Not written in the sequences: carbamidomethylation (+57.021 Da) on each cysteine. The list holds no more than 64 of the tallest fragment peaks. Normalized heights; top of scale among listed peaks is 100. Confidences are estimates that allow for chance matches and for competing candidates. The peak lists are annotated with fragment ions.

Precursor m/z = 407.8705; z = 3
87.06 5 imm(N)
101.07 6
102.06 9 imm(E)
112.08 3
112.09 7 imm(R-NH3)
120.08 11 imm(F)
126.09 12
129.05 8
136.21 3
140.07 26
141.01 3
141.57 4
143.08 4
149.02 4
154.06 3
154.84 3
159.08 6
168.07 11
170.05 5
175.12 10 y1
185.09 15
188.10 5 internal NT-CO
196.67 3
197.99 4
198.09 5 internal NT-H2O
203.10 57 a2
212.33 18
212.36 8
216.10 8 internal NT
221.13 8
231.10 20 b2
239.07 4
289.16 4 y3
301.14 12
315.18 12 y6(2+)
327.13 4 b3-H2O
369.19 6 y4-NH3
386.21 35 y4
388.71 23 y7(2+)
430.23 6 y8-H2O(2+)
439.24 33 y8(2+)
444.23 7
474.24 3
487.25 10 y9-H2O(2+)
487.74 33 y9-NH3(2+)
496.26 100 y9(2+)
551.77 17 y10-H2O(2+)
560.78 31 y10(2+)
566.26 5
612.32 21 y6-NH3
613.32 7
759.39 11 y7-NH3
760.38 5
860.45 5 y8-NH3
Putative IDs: {"TENTFSRPGGR": "99%"}
Modified residues: none
Calculated mass: 1220.5898 Da
Mass error: -0.1 ppm
Matched intensity: 71%
Cleavages seen: 8 of 10
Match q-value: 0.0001
Protein: Caldesmon (CALD1, Q05682)
Species: Homo sapiens
Termini: one end was not made by the enzyme
Residues whose order the peaks leave open: S6-R7

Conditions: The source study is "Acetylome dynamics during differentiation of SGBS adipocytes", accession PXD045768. The sample comes from Homo sapiens. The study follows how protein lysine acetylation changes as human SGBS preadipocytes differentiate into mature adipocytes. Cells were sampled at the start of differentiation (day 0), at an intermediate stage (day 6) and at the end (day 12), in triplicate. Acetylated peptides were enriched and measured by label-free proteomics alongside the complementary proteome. Sample conditions: strain: SGBS; material: differentiating adipocytes (cells); treatment: adipogenic differentiation; extract: acetyl-lysine immunoaffinity enriched peptides. Protease for the digest: trypsin. Instrument = Q Exactive HF.